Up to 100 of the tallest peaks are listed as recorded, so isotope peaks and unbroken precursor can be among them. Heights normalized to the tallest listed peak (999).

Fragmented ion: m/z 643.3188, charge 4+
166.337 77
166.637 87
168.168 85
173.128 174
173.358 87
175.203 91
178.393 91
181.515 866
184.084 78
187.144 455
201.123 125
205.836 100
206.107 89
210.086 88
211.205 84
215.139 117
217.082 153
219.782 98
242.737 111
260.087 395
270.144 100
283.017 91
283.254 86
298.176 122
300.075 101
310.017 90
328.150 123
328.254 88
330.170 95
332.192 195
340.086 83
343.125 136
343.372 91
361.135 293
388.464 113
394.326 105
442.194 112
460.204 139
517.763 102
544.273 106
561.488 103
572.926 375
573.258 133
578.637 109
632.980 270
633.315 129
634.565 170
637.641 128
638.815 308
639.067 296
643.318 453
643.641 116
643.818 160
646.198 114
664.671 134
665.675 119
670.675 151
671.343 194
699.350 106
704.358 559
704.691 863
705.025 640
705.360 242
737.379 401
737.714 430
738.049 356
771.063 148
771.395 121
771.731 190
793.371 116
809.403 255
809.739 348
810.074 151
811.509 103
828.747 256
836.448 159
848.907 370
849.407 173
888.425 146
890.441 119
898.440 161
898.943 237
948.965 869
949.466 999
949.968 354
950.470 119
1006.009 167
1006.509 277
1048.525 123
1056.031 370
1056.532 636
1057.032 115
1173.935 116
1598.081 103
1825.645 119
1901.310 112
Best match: SGDTVTITVYNRYNTYKFDGQK
Conf.: probable, 90%
Next best: -
Theoretical neutral mass: 2569.2449 Da
Bond coverage: 9 of 21
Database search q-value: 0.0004
Species: Chlamydomonas reinhardtii
Peak labels:
ion	m/z
b3	260.087
y3	332.192
b4-H2O	343.125
b4	361.135
b5-H2O	442.194
b5	460.204
y15+++	632.980
y15+++ 13C	633.315
parent-H2O++++	638.815
parent-NH3++++	639.067
parent++++	643.318
y16+++	670.675
y17+++	704.358
y17+++ 13C	704.691
y17+++ 13C2	705.025
y17+++ 13C3	705.360
y18+++	737.379
y18+++ 13C	737.714
y18+++ 13C2	738.049
y19+++	771.063
y19+++ 13C	771.395
y19+++ 13C2	771.731
y20+++	809.403
y20+++ 13C	809.739
y20+++ 13C2	810.074
y13++	848.907
y13++ 13C	849.407
y14++	898.440
y14++ 13C	898.943
y15++	948.965
y15++ 13C	949.466
y15++ 13C2	949.968
y15++ 13C3	950.470
y17++	1056.031
y17++ 13C	1056.532
y17++ 13C2	1057.032

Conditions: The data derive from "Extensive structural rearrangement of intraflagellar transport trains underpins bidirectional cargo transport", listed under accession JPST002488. The biological source of the sample is Chlamydomonas reinhardtii. Conditions of this sample: strain: CC-4422 (dhc1b-3, mt+); genotype: dhc1b-3 temperature-sensitive dynein-2 heavy chain mutant; material: cilia; treatment: 34 °C for 10 hours, in situ DSSO cross-linking; medium: Tris-acetate-phosphate (TAP); extract: DSSO cross-linked peptides, size exclusion chromatography fraction; fraction: SEC C4. Protein cleavage by trypsin. Instrument = Orbitrap Eclipse.